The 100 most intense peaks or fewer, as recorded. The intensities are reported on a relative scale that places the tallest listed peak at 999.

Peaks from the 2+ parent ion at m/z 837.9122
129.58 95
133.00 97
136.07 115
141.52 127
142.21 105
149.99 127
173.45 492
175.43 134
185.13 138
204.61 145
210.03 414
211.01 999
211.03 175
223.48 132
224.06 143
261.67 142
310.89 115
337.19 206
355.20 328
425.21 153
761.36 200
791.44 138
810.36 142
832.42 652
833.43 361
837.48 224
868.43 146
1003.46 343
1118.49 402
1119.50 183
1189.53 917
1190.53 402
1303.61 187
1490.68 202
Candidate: LASTIADNQEQDLEK (prob. 90%)
Elemental formula: C69H115N19O29; Theoretical neutral mass: 1673.8108 Da; Share of listed intensity explained: 35%; Backbone bonds with an ion: 5 of 14; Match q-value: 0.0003; Species: Homo sapiens; Neutral mass: 1673.810 Da
Assignments: {"761.36": "y6", "1003.46": "y8", "1118.49": "y9", "1189.53": "y10", "1490.68": "y13", "185.13": "b2", "355.20": "b4-H2O", "1119.50": "y9 13C", "1190.53": "y10 13C"}

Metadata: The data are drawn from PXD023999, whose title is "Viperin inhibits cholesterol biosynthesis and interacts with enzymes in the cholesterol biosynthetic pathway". Source species: Homo sapiens. Experimental condition: strain: HEK293T; material: cells; genotype: 3x-FLAG empty vector; treatment: anti-FLAG pull-down; extract: anti-FLAG immunoprecipitation. The protease here was trypsin. Setup: Orbitrap Fusion, HCD.